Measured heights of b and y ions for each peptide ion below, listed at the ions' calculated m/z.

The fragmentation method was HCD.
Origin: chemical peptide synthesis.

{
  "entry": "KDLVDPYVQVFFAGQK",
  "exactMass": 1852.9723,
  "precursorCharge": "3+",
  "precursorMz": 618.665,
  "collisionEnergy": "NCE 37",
  "x": [147.113,244.129,275.171,332.193,403.230,456.282,550.298,571.309,668.361,697.367,796.435,831.425,924.494,930.493],
  "rel": [73,47,18,55,62,29,77,80,25,100,46,100,37,36],
  "annotation": ["y1","b2","y2","y3","y4","b4","y5","b5","b6","y6","y7","b7","y8","b8"]
}

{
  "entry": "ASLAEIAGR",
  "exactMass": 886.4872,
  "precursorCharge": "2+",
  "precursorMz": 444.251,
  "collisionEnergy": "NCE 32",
  "x": [159.076,175.119,208.634,232.140,272.160,303.178,308.674,343.198,365.216,416.262,472.240,545.304,585.324,616.341,729.425,816.457],
  "rel": [11,9,1,8,10,21,1,4,1,38,1,67,1,100,21,5],
  "annotation": ["b2","y1","y4(2+)","y2","b3","y3","y6(2+)","b4","y7(2+)","y4","b5","y5","b6","y6","y7","y8"]
}

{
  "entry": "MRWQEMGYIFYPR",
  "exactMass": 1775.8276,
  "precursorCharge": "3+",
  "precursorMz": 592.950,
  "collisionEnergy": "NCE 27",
  "x": [175.119,272.172,291.655,301.647,348.197,366.168,435.235,460.199,541.731,582.303,602.287,695.388,731.329,823.401,858.451,862.370,915.472,919.391,1046.513,1082.455,1195.539],
  "rel": [5,11,3,2,7,3,26,7,8,100,7,43,24,3,9,6,26,31,5,48,9],
  "annotation": ["y1","y2","y4(2+)","b4(2+)","y5(2+)","b5(2+)","y3","b7(2+)","b8(2+)","y4","b4","y5","b5","y12(2+)","y6","b6","y7","b7","y8","b8","b9"]
}

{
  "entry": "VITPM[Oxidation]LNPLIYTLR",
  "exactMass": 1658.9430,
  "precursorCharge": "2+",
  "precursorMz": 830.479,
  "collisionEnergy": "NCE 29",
  "x": [175.119,213.160,288.203,314.207,389.251,552.314,558.296,625.352,673.879,724.403,875.535,989.578,1102.662,1249.697,1346.750,1447.798],
  "rel": [9,24,2,11,5,14,2,2,100,37,43,22,14,5,19,6],
  "annotation": ["y1","b2","y2","b3","y3","y4","b5","y10(2+)","y11(2+)","y12(2+)","y7","y8","y9","y10","y11","y12"]
}

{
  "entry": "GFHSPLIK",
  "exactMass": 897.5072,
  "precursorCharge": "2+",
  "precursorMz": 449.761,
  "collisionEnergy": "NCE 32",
  "x": [147.113,205.097,260.197,263.624,320.166,342.156,347.716,373.281,421.250,429.188,470.334,526.241,557.366,639.325,694.425,752.409],
  "rel": [65,6,21,2,2,30,100,3,7,30,27,5,45,29,23,9],
  "annotation": ["y1","b2","y2","b5(2+)","b6(2+)","b3","y6(2+)","y3","y7(2+)","b4","y4","b5","y5","b6","y6","b7"]
}

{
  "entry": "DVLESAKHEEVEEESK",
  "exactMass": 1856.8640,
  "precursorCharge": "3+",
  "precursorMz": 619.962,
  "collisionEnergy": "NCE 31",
  "x": [147.113,215.103,234.145,328.187,363.187,457.229,492.230,505.251,558.246,569.772,615.298,621.273,622.294,657.812,683.828,701.328,720.341,748.349,765.850,822.392,849.384,978.426,1115.485],
  "rel": [14,47,24,10,6,3,10,3,14,7,4,11,10,9,4,64,12,13,76,100,9,12,17],
  "annotation": ["y1","b2","y2","b3","y3","b4","y4","b9(2+)","y9(2+)","b10(2+)","b6","y5","y10(2+)","y11(2+)","b12(2+)","y12(2+)","y6","b13(2+)","y13(2+)","y14(2+)","y7","y8","y9"]
}

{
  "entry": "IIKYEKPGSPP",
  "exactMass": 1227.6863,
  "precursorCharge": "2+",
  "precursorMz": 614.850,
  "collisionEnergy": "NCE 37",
  "x": [116.071,213.123,300.155,355.270,454.230,501.766,874.430,1002.525],
  "rel": [76,100,23,12,41,14,22,26],
  "annotation": ["y1","y2","y3","b3","y5","y9(2+)","y8","y9"]
}

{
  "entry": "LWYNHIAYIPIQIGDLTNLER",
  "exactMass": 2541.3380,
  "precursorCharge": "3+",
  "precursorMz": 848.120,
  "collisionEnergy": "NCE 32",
  "x": [175.119,632.336,714.336,741.420,745.420,827.420,860.447,898.457,917.469,1030.553,1061.520,1158.611,1174.604,1368.748],
  "rel": [15,11,17,8,21,21,18,20,100,54,53,30,52,12],
  "annotation": ["y1","y5","b5","y13(2+)","y6","b6","y7","b7","y8","y9","b8","y10","b9","y12"]
}

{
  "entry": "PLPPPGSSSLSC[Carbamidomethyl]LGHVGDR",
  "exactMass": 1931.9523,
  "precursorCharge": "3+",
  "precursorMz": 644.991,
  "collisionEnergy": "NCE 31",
  "x": [175.119,211.144,292.151,308.197,320.662,347.167,377.204,446.236,457.219,500.735,583.295,640.316,644.309,687.825,716.336,753.400,764.862,813.389,861.915,913.431,1000.463,1528.717],
  "rel": [18,32,9,2,7,15,3,13,3,8,11,37,2,4,11,10,98,100,64,6,10,2],
  "annotation": ["y1","b2","y5(2+)","b3","y6(2+)","y3","y7(2+)","y4","y8(2+)","y9(2+)","y5","y6","y12(2+)","y13(2+)","y14(2+)","y7","y15(2+)","y16(2+)","y17(2+)","y8","y9","y15"]
}

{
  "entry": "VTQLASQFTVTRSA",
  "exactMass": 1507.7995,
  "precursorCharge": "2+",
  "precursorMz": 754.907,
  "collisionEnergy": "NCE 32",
  "x": [201.123,329.182,333.188,434.236,442.266,513.303,533.304,634.352,781.420,909.479,996.511,1067.548,1180.632,1308.691],
  "rel": [9,31,8,22,15,7,13,28,45,44,100,93,40,15],
  "annotation": ["b2","b3","y3","y4","b4","b5","y5","y6","y7","y8","y9","y10","y11","y12"]
}

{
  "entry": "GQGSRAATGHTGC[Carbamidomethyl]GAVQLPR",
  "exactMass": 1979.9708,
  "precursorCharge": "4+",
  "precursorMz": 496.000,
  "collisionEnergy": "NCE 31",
  "x": [136.589,175.119,186.087,243.109,257.161,272.172,306.695,385.256,414.520,433.527,462.226,512.750,513.314,529.774,541.260,580.297,599.304,612.383,621.276,628.316,649.786,685.305,734.839,740.441,748.375,798.868,900.472,923.444,957.493,1058.541],
  "rel": [1,20,13,2,5,38,9,40,2,3,7,7,100,2,5,7,54,22,9,5,69,78,14,3,2,5,2,4,3,2],
  "annotation": ["y2(2+)","y1","b2","b3","y4(2+)","y2","y5(2+)","y3","b13(3+)","b14(3+)","b10(2+)","b11(2+)","y4","y10(2+)","b12(2+)","y17(3+)","y18(3+)","y5","b13(2+)","b7","b14(2+)","b15(2+)","b16(2+)","y7","y15(2+)","b17(2+)","y8","b10","y9","y10"]
}